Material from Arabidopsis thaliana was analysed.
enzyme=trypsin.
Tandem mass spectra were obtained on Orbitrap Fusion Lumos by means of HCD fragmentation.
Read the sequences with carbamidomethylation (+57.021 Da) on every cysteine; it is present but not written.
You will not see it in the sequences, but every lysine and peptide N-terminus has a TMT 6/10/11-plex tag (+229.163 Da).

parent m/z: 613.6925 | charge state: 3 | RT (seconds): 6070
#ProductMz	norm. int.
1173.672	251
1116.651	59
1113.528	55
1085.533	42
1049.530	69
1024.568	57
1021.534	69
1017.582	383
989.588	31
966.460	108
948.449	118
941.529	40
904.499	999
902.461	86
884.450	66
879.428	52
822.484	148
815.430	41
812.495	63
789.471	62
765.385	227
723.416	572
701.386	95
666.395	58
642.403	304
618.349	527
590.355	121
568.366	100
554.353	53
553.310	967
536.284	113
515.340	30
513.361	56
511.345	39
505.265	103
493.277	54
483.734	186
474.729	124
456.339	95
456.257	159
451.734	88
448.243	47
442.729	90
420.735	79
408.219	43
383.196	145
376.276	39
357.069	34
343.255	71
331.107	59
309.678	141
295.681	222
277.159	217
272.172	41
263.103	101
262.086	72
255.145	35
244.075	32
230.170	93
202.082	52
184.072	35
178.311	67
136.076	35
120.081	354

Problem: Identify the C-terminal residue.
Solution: Arginine, symbol R.

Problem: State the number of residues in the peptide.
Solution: Number of residues: 15.

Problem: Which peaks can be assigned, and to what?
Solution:
mz,ion
272.172,y2 +PR
456.257,y4 +PS
553.310,y5 +P
277.159,y5++
666.395,y6 +I
723.416,y7 +G
822.484,y8 +V
343.255,b1 +L
456.339,b2 +L
513.361,b3 +G
642.403,b4 +E
789.471,b5 +F
904.499,b6 +D
1017.582,b7 +L
1116.651,b8 +V
1173.672,b9 +G
255.145,y2-NH3
536.284,y5-NH3
989.588,a7
263.103,int(FD)
120.081,immonium F
230.170,intact tag

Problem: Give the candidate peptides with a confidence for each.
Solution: {"LLGEFDLVGIPPSPR": "99%"}

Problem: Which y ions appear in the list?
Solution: y2, y4, y5, y6, y7 and y8.

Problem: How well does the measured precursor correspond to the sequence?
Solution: Referenced to the computed m/z of 613.6908, the error is +2.8 ppm.

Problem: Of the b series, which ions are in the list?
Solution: b1, b2, b3, b4, b5, b6, b7, b8 and b9.

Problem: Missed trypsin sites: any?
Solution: The peptide contains none.